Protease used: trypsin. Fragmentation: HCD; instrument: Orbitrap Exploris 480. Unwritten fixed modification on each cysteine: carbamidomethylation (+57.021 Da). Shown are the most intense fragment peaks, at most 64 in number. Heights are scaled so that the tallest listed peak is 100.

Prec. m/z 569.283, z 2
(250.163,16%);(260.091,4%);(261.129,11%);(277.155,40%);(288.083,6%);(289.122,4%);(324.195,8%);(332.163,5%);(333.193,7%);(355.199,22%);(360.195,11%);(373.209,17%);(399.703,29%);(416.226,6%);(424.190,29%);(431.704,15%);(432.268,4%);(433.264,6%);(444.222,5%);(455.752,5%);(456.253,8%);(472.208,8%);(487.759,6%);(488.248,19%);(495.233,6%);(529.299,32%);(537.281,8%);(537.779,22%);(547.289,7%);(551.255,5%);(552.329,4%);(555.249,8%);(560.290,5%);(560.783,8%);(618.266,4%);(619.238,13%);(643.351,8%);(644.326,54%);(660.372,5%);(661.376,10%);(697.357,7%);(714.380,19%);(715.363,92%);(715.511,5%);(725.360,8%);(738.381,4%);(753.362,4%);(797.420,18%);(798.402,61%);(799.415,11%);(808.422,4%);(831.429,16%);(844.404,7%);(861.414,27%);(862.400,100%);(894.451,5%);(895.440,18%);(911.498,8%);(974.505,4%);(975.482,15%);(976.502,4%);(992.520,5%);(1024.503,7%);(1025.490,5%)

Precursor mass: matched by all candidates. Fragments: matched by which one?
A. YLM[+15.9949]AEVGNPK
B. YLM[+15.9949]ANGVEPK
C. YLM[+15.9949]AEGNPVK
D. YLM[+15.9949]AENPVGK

B
A count of matched b and y ions gives 8 for A, 10 for B, 8 for C and 8 for D.

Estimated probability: 99%
Fragment annotation: 277.155 is b_2, 332.163 is internal-LM[+15.9949]A, 355.199 is y_3-H2O, 360.195 is b_3-CH4SO, 373.209 is y_3, 424.190 is b_3, 455.752 is y_9-CH4SO++, 487.759 is y_9++, 495.233 is b_4, 529.299 is y_5, 560.290 is parent-H2O++, 643.351 is y_6, 697.357 is y_7-NH3, 714.380 is y_7, 797.420 is y_8-CH4SO, 844.404 is y_8-NH3, 861.414 is y_8, 974.505 is y_9